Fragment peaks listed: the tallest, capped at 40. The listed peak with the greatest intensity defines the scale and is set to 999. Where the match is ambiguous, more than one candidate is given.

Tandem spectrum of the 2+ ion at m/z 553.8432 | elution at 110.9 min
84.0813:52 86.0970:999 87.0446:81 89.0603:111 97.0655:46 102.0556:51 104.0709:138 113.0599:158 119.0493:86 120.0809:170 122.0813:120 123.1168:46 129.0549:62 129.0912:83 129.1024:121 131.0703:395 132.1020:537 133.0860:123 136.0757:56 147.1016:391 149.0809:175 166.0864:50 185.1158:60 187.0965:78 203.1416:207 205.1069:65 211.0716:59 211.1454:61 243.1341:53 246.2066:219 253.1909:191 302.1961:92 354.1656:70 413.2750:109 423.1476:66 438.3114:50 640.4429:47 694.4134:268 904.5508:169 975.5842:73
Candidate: (-17.03)-QEILKVPLAL, 99%
Modifications: cyclisation to pyroglutamate on the N-terminus; Molecular formula: C53H91N11O14; Theoretical neutral mass: 1105.6747 Da; Error: -2.6 ppm; Protein: DEP domain-containing protein 1B (DEPDC1B, Q8WUY9); Order taken from the database: Q1-I3, K5-V6, P7-L8
Assigned peaks:
86.0970 Imm-L/I
132.1020 y1
694.4134 b6
203.1416 y2
904.5508 b8
413.2750 y4
975.5842 b9
354.1656 b3
211.1454 int(PL)
243.1341 int(EI)
84.0813 Imm-K-NH3
102.0556 Imm-E
640.4429 y6

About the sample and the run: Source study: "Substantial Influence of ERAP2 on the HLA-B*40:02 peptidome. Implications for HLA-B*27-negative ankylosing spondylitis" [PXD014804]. The sample was sourced from Homo sapiens. Experimental condition: strain: HMy2.C1R transfected with HLA-B*40:02; material: B lymphoblastoid cells; extract: HLA class I-bound peptides (W6/32 immunoaffinity, acid elution). Enzyme: none (no digestion step). The instrument in this experiment was Q Exactive; ions were fragmented by HCD.